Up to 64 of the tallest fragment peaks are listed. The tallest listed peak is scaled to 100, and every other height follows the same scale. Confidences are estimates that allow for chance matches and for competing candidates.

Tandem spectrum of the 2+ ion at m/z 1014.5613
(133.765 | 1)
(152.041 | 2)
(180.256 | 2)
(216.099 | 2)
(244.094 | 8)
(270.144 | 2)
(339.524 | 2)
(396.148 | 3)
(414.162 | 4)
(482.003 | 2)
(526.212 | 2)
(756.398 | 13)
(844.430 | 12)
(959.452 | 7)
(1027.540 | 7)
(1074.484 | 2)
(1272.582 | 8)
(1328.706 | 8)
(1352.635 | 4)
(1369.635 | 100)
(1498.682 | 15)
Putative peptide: IAVLM(+15.99)GVSTLSALPVQGEAR [60%]; anything else [40%]
Precursor neutral mass: 2027.108 Da
Peak labels: y7 756.398 | y10 1027.540 | y13 1328.706

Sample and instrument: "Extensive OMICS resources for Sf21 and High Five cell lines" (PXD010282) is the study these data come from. The study covers Spodoptera frugiperda and Trichoplusia ni. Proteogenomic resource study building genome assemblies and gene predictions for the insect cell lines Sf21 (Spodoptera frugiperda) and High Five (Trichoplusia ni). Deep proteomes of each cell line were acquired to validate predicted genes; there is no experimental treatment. Experimental condition: strain: High Five; material: cells; extract: tryptic peptides, high pH reversed-phase prefractionated; method: MaxQuant Andromeda peak list, HCD FTMS. The digestion used trypsin. Fragments with a clear isotope pattern were recalculated as singly charged ions.